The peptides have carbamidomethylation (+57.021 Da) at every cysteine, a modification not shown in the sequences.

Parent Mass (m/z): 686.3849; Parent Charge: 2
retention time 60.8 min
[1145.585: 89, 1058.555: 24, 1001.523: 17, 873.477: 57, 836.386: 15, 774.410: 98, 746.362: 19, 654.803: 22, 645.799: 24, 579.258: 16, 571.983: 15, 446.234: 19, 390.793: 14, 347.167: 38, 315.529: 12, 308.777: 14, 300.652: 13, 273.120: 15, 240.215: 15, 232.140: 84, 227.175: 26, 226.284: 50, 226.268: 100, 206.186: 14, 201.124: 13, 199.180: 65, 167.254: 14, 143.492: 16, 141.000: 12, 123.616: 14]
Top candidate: LLSGQVTQVVN[Deamidated]GR - 0.99
Formula: C58H102N18O20
Calculated mass: 1370.7518 Da
Bonds covered: 7 of 12
Neutral mass: 1370.755 Da
Order not fixed by the main ion series: G4-Q5, T7-V9, G12-R13
Labelled peaks: 199.180 = a2; 201.124 = int(LS); 227.175 = b2; 232.140 = y2; 273.120 = int(SGQ); 347.167 = y3; 446.234 = y4; 774.410 = y7; 873.477 = y8; 1058.555 = y10; 1145.585 = y11

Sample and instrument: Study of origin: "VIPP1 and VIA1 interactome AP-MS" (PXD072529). Species listed for the study: Synechocystis sp. PCC 6803 and Chlamydomonas reinhardtii. Sample details: extract: co-immunoprecipitation eluate, in-gel trypsin digest. Digested with trypsin. MS/MS fragmentation: HCD.